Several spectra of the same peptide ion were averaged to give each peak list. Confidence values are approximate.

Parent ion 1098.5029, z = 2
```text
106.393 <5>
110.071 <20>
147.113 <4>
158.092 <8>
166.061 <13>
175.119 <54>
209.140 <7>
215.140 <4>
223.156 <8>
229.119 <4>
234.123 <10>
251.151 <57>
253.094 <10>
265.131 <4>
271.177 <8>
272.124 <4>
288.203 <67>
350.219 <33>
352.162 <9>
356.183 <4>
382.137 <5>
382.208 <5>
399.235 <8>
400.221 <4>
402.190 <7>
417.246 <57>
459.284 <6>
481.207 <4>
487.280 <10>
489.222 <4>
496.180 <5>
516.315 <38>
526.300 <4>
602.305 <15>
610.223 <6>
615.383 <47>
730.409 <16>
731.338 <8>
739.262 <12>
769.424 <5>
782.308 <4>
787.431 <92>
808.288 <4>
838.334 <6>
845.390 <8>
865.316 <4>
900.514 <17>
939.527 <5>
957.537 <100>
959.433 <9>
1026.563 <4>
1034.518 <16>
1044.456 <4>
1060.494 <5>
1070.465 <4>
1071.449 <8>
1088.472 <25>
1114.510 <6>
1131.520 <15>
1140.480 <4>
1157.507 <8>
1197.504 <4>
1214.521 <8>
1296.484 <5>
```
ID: LHVHDENNEC[Trioxidation]GIGDVVEIR
Probability correct: 0.99
Modifications: trioxidation on C10
Molecular formula: C89H142N28O35S
Calculated mass: 2194.9913 Da
Protein: Small ribosomal subunit protein uS17 (rpsQ, P0AG63)
Protein positions: 44-62
Organism: Escherichia coli
Residues whose order the peaks leave open: L1-H2, E6-N7
Labelled peaks: 110.071 -> H immonium, 158.092 -> y1-NH3, 175.119 -> y1, 223.156 -> a2, 229.119 -> internal VE, 251.151 -> b2, 253.094 -> internal HD, 271.177 -> y2-NH3, 272.124 -> internal GDV, 288.203 -> y2, 350.219 -> b3, 352.162 -> internal VHD, 382.137 -> internal HDE, 399.235 -> y3-H2O, 400.221 -> y3-NH3, 417.246 -> y3, 459.284 -> a4, 481.207 -> internal VHDE, 487.280 -> b4, 489.222 -> internal HVHD, 496.180 -> internal HDEN, 516.315 -> y4, 602.305 -> b5, 615.383 -> y5, 730.409 -> y6, 769.424 -> y7-H2O, 782.308 -> b14-H2O++, 787.431 -> y7, 845.390 -> b7, 900.514 -> y8, 939.527 -> y9-H2O, 957.537 -> y9, 959.433 -> b8, 1060.494 -> a9, 1070.465 -> b9-H2O, 1071.449 -> b9-NH3, 1088.472 -> b9, 1296.484 -> b11

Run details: The sample derives from Escherichia coli. Frag. method: HCD.